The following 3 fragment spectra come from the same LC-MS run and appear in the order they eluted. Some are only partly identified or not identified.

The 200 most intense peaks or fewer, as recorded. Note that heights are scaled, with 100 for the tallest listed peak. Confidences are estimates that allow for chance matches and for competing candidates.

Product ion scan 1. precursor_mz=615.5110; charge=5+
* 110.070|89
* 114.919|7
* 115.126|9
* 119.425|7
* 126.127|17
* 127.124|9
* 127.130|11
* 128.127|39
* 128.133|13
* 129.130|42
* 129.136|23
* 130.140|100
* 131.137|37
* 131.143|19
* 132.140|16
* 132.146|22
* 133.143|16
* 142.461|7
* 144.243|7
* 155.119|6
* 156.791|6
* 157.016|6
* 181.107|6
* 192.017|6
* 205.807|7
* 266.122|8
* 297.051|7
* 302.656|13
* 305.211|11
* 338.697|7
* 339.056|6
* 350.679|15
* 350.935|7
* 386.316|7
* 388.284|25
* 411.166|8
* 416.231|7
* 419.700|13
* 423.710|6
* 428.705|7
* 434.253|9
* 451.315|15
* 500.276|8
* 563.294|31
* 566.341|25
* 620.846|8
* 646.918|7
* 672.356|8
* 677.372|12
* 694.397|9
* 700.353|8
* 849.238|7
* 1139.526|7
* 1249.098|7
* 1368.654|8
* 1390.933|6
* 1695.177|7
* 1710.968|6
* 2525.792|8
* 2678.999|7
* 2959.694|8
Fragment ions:
- 451.315: y1
- 566.341: y2
- 694.397: y3
- 416.231: y4 2+
- 500.276: y6 2+
- 434.253: b1
- 563.294: b2
- 700.353: b3
- 350.679: b3 2+
- 677.372: y3-NH3
- 338.697: y3-H2O 2+
- 428.705: b5-H3PO4 2+
- 1368.654: b6-H2O
- 672.356: a3
- 266.122: internal HQ
- 110.070: H immonium
- 305.211: intact tag
- 126.127: tag reporter
- 127.124: tag reporter
- 127.130: tag reporter
- 128.127: tag reporter
- 128.133: tag reporter
- 129.130: tag reporter
- 129.136: tag reporter
- 130.140: tag reporter
- 131.137: tag reporter
- 131.143: tag reporter
- 132.140: tag reporter
- 132.146: tag reporter
- 133.143: tag reporter
Potential peptides: {"[+304.2071]-EEHS[+79.9663]SK[+304.2071]VQTSLC[+57.0215]PAHQDK[+304.2071]": 0.40, "[+304.2071]-EEHSS[+79.9663]K[+304.2071]VQTSLC[+57.0215]PAHQDK[+304.2071]": 0.40, "[+304.2071]-EEHSSK[+304.2071]VQTS[+79.9663]LC[+57.0215]PAHQDK[+304.2071]": 0.10, "[+304.2071]-EEHSSK[+304.2071]VQT[+79.9663]SLC[+57.0215]PAHQDK[+304.2071]": 0.05}
The peaks do not settle the modification site.
Species: Homo sapiens

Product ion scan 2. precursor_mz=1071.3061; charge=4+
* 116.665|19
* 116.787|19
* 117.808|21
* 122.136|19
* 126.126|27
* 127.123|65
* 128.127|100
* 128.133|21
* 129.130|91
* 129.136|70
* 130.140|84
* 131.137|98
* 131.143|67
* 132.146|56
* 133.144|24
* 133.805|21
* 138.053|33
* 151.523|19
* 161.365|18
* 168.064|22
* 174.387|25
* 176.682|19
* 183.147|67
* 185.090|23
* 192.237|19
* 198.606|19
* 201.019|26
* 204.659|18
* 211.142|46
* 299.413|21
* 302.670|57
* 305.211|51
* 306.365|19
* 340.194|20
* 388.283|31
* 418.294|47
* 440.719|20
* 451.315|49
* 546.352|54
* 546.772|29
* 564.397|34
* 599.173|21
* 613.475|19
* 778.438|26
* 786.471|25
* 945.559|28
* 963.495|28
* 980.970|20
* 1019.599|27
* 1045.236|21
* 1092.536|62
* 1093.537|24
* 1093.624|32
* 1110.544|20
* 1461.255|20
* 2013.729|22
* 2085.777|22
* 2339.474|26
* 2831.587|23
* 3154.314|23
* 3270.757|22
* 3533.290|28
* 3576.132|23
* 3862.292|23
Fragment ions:
- 451.315: y1
- 564.397: y2
- 418.294: b1
- 546.352: b2
- 963.495: b6
- 1092.536: b7
- 305.211: intact tag
- 126.126: tag reporter
- 127.123: tag reporter
- 128.127: tag reporter
- 128.133: tag reporter
- 129.130: tag reporter
- 129.136: tag reporter
- 130.140: tag reporter
- 131.137: tag reporter
- 131.143: tag reporter
- 132.146: tag reporter
- 133.144: tag reporter
- 1093.537: b7 M+1
Potential peptides: {"[+304.2071]-LQSDSQEPILTTQTWDPSISQK[+304.2071]PSNT[+79.9663]FIK[+304.2071]": 0.10, "[+304.2071]-LQSDSQEPILTTQTWDPS[+79.9663]ISQK[+304.2071]PSNTFIK[+304.2071]": 0.10, "[+304.2071]-LQSDSQEPILTTQTWDPSISQK[+304.2071]PS[+79.9663]NTFIK[+304.2071]": 0.10, "[+304.2071]-LQSDSQEPILTTQTWDPSIS[+79.9663]QK[+304.2071]PSNTFIK[+304.2071]": 0.10}
The peaks do not settle the modification site.

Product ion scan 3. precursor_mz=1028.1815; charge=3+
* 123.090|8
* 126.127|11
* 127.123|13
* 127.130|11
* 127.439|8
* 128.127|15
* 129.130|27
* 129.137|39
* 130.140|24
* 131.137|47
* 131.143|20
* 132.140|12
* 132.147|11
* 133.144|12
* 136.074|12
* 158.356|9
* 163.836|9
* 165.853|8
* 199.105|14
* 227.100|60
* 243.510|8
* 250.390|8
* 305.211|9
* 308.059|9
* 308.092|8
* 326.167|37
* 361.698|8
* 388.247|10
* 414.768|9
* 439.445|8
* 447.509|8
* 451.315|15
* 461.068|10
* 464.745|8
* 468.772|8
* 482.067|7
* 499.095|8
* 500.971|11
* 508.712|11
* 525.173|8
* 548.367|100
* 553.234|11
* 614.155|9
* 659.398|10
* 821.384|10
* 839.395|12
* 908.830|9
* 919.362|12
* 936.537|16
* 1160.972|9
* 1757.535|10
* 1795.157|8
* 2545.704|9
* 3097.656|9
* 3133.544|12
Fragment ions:
- 451.315: y1
- 548.367: y2
- 936.537: y5
- 468.772: y5 2+
- 659.398: y3-NH3
- 839.395: b5-H3PO4
- 919.362: b5-H2O
- 136.074: Y immonium
- 126.127: tag reporter
- 127.123: tag reporter
- 127.130: tag reporter
- 128.127: tag reporter
- 129.130: tag reporter
- 129.137: tag reporter
- 130.140: tag reporter
- 131.137: tag reporter
- 131.143: tag reporter
- 132.140: tag reporter
- 132.147: tag reporter
- 133.144: tag reporter
Potential peptides: {"[+304.2071]-T[+79.9663]FC[+57.0215]GSPAYAAPEVLQGIPYQPK[+304.2071]": 0.40, "[+304.2071]-TFC[+57.0215]GS[+79.9663]PAYAAPEVLQGIPYQPK[+304.2071]": 0.20}
The peaks do not settle the modification site.

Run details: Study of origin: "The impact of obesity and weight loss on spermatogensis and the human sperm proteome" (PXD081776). Taxon: Homo sapiens. Digested with trypsin. Instrument: Q Exactive; fragmentation: HCD.